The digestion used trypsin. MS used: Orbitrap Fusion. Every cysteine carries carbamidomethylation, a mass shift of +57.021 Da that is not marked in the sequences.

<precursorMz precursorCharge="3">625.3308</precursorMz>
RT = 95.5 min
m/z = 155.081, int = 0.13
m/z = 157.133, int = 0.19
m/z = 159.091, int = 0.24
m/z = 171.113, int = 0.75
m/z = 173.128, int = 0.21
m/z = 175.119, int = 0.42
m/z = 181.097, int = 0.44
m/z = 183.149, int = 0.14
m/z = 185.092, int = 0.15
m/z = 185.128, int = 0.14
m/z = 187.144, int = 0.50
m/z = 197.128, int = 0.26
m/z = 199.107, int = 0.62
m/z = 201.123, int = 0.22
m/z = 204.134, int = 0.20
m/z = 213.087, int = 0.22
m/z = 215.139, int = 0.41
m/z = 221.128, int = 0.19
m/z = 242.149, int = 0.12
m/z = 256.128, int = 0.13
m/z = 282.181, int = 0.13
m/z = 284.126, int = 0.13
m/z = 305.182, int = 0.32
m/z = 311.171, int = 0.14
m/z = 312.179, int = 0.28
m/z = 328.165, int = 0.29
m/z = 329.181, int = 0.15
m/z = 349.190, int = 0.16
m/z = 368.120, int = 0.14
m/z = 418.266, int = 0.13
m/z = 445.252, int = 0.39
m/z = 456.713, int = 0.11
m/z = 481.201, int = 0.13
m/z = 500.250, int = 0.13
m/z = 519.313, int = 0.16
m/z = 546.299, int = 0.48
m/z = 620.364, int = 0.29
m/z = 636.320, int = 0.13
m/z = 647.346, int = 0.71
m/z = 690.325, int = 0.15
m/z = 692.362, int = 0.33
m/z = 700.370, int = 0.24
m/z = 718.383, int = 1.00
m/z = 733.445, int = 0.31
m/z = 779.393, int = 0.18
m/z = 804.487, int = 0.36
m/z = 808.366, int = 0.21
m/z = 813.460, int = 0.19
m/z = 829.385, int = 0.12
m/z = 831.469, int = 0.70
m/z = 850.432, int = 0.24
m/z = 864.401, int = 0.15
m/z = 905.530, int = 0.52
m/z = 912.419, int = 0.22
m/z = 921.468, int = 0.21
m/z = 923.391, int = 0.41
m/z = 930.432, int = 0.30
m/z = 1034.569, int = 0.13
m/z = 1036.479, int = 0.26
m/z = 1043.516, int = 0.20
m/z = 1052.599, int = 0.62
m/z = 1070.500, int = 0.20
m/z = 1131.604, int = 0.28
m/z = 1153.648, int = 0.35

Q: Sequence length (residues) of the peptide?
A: Length: 17 residues.

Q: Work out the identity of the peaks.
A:
175.12: y1 +R
445.25: y4 +AQA
546.30: y5 +T
647.35: y6 +T
718.38: y7 +A
831.47: y8 +L
829.39: b7
930.43: b8 +T
1043.52: b9 +L
850.43: b16²⁺
700.37: y7-H2O
813.46: y8-H2O
779.39: y14-H2O²⁺
282.18: b3-NH3
199.11: b4-NH3²⁺
256.13: b5-H2O²⁺
912.42: b8-H2O
456.71: b8-H2O²⁺
311.17: int(NTL-H2O)
329.18: int(NTL)
159.09: imm W

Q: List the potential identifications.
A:
- IKGDDWNTLLATTAQAR (confidence 99%)